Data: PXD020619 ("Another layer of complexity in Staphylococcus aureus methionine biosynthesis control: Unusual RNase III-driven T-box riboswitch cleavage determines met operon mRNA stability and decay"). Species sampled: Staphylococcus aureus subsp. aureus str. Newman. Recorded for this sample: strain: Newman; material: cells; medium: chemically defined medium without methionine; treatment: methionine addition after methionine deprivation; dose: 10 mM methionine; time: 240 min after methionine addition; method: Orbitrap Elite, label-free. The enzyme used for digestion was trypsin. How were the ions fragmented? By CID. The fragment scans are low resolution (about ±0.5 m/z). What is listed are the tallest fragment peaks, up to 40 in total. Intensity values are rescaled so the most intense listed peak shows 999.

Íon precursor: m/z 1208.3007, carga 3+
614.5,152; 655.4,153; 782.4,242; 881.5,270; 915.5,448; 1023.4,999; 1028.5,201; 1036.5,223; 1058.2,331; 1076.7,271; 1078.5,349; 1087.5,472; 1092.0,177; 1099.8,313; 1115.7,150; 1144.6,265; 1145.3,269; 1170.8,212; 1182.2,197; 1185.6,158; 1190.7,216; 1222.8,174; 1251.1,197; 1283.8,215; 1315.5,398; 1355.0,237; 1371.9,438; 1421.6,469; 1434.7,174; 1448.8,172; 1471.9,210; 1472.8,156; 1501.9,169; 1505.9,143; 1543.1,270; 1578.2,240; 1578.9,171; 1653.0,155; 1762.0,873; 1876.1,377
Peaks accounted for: 614.5 (y5), 1471.9 (y12), 1023.4 (y17++), 1087.5 (y18++ +Q), 1144.6 (y19++ +D), 1251.1 (y21++ +VI), 1315.5 (y22++ +E), 1371.9 (y23++ +L), 1421.6 (y24++ +V), 1543.1 (y26++ +NE), 1578.2 (y27++ +A), 782.4 (b8), 881.5 (b9 +V), 1222.8 (b12 +LEV), 1578.9 (b15 +IDQ), 1076.7 (b20++), 1448.8 (b26++), 1472.8 (y12 13C)
Interpretation: [+26.0157]-GGVDLANEVLEVIDQPNSFKPLYELELPLEQK, 0.35 or other, 0.65